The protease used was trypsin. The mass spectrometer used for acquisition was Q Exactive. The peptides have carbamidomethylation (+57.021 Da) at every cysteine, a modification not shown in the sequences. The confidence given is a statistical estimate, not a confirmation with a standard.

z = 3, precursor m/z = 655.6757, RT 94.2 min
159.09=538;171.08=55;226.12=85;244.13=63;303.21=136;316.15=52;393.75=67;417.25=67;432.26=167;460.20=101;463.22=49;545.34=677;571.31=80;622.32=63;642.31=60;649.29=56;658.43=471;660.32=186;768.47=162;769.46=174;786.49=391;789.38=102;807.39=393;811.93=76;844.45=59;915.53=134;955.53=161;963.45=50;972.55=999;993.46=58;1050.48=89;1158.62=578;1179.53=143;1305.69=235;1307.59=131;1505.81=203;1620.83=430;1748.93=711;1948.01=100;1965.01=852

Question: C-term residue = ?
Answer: K, that is, lysine.

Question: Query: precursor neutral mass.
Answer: Applying (m/z − 1.00728) × 3 yields 1964.005 Da.

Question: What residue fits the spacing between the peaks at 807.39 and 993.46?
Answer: Peak-to-peak difference 186.07; matches tryptophan (W), residue mass 186.08.

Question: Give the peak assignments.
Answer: 303.21 (y2), 432.26 (y3), 545.34 (y4), 658.43 (y5), 786.49 (y6), 393.75 (y6++), 915.53 (y7), 972.55 (y8), 1158.62 (y9), 1305.69 (y10), 1505.81 (y12), 1620.83 (y13), 1748.93 (y14), 460.20 (b4), 660.32 (b6), 807.39 (b7), 993.46 (b8), 1050.48 (b9), 1179.53 (b10), 1307.59 (b11), 768.47 (y6-H2O), 769.46 (y6-NH3), 955.53 (y8-NH3), 571.31 (y9-NH3++), 642.31 (b6-H2O), 789.38 (b7-H2O), 1965.01 (precursor), 244.13 (int DK), 316.15 (int DSL), 463.22 (int DSLF), 159.09 (Imm-W)

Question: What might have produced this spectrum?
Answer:
1) TDKDSLFWGEQIIERK (99%)

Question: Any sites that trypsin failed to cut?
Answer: 2; cleavage was missed after K3 and R15.

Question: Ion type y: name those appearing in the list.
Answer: y2, y3, y4, y5, y6, y7, y8, y9, y10, y12, y13 and y14.

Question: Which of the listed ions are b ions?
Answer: b4, b6, b7, b8, b9, b10 and b11.

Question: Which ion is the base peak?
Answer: Peak at m/z 972.55, assigned y8: the last 8 residues (GEQIIERK), charge 1+.